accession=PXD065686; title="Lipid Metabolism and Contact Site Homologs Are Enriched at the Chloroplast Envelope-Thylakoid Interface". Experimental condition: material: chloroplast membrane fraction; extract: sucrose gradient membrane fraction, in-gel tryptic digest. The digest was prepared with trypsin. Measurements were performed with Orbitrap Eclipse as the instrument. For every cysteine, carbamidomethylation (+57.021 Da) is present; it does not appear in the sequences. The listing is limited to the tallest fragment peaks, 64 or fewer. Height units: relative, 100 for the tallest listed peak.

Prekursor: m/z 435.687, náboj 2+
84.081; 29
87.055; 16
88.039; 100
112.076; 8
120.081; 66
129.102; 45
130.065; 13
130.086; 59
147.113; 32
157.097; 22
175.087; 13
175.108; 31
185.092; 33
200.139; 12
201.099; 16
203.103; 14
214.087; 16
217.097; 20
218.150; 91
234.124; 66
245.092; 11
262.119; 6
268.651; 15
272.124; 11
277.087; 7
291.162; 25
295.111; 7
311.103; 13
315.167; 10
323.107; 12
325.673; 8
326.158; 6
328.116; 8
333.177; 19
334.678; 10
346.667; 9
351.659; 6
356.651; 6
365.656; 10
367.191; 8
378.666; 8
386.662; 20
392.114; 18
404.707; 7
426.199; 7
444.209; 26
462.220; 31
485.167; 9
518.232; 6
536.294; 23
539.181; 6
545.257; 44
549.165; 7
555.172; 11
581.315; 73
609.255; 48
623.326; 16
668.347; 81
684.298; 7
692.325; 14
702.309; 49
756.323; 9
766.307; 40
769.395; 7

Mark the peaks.
imm(K-NH3) 84.081; a1 87.055; imm(D) 88.039; imm(F) 120.081; y1-H2O 129.102; y1-NH3 130.086; y1 147.113; y2-H2O 200.139; y2 218.150; a2 234.124; b2-NH3 245.092; b2 262.119; y3-H2O 315.167; y3 333.177; y6-CH4SO^2 346.667; y6^2 378.666; internal M[+15.9949]ED 392.114; y4-H2O 444.209; y4 462.220; internal FM[+15.9949]ED 539.181; y5-CH4SO 545.257; y5 609.255; y6-CH4SO 692.325; y6 756.323

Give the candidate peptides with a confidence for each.
NFM[+15.9949]EDAK
Match probability: 99%

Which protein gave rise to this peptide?
Embryo defective 1273 (KIW84_060512, A0A9D5A5A8, Pisum sativum), residues 217 to 223.

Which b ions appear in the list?
b2.

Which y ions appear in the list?
y1, y2, y3, y4, y5 and y6.

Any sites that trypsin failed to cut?
It has none.